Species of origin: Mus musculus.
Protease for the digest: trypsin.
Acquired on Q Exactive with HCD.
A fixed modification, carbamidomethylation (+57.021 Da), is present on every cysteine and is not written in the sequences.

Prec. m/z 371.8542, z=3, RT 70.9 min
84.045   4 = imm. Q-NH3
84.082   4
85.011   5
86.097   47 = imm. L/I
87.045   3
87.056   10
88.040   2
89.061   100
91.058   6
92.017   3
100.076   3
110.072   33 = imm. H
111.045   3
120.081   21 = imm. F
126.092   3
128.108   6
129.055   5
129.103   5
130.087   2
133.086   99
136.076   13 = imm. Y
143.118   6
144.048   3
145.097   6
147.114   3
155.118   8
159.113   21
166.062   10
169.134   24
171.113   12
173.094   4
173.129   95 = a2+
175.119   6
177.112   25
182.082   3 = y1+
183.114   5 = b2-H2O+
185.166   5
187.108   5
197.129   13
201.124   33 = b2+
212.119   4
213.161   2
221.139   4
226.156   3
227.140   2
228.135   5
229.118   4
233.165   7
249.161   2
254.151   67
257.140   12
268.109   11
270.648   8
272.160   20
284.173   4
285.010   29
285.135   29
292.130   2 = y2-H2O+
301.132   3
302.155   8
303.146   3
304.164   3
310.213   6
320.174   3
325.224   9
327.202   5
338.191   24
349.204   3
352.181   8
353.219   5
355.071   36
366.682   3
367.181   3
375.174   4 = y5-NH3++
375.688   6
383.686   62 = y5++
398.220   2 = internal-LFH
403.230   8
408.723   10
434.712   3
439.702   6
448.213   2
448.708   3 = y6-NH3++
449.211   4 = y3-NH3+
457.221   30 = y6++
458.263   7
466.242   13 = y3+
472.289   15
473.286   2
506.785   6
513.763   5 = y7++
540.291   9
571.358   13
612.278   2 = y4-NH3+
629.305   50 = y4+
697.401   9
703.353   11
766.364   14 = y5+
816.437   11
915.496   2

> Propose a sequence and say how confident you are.
SLFHYRQY
ID confidence: firm, 99%

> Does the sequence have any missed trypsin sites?
1 missed: after R6.

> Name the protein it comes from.
Carbamoyl-phosphate synthase [ammonia], mitochondrial (Cps1, Q8C196), residues 1487 to 1494.